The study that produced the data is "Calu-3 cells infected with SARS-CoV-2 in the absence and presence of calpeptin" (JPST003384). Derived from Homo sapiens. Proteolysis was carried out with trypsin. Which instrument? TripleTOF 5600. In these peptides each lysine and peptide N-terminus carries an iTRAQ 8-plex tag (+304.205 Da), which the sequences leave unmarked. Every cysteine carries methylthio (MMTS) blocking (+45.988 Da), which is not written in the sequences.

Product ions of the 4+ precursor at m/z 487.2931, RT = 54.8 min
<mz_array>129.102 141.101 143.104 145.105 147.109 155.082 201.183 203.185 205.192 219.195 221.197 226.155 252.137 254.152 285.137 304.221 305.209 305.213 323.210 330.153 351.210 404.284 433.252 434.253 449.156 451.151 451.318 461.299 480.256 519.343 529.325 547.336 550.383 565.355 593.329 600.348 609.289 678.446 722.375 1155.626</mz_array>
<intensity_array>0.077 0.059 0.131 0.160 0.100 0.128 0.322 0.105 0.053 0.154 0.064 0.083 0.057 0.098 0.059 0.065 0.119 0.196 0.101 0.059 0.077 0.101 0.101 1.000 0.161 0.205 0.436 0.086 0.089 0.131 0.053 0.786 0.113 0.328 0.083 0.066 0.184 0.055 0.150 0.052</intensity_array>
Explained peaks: 155.082: int. PG, 305.213: whole tag, 434.253: b1, 451.318: y1, 519.343: a2, 529.325: b2-H2O, 547.336: b2, 565.355: y2, 609.289: int. PPGVEE, 678.446: y3, 1155.626: b8
Top hit: ELPPGVEELLNK
Probability: 99%
Close rivals: none found
Theoretical neutral mass: 1945.1346 Da | Precursor error: +4.5 ppm | Explained intensity: 52% | Bond coverage: 6 of 11 | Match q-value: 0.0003